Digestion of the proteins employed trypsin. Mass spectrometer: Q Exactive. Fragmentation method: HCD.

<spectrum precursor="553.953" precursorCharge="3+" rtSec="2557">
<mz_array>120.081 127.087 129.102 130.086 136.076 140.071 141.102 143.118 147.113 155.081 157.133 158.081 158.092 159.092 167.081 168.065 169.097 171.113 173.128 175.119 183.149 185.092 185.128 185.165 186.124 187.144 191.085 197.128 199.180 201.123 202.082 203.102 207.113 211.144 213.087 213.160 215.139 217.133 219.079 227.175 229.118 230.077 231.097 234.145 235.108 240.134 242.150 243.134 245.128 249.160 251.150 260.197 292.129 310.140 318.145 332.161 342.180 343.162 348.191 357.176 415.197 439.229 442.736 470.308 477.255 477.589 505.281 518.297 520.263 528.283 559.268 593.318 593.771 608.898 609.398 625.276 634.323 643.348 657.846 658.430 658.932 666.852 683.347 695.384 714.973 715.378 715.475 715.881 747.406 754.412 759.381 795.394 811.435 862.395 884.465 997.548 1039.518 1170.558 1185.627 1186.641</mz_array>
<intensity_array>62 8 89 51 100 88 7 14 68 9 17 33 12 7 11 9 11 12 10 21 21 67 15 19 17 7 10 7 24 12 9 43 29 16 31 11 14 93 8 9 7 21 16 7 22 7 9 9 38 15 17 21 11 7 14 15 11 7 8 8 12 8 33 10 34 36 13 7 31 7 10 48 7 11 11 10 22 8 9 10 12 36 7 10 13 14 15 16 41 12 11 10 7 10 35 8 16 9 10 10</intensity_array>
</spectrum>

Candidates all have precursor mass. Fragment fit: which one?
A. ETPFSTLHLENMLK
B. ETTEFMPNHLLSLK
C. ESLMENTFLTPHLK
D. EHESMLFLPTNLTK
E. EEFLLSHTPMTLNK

A fits best. Ion matches (b and y): 13 for A, 4 for B, 2 for C, 1 for D and 1 for E.

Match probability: 0.99
Marked peaks: 147.113: y1, 260.197: y2, 505.281: y4, 634.323: y5, 747.406: y6, 884.465: y7, 442.736: y7++, 997.548: y8, 1185.627: y10, 593.318: y10++, 666.852: y11++, 715.378: y12++, 477.255: y12+++, 231.097: b2, 129.102: y1-H2O, 130.086: y1-NH3, 657.846: y11-H2O++, 213.087: b2-H2O, 310.140: b3-H2O, 203.102: a2, 332.161: int PFS, 357.176: int LEN, 439.229: int STLH, 683.347: int PFSTLH, 120.081: imm(F), 477.589: y12+++ 13C, 715.881: y12++ 13C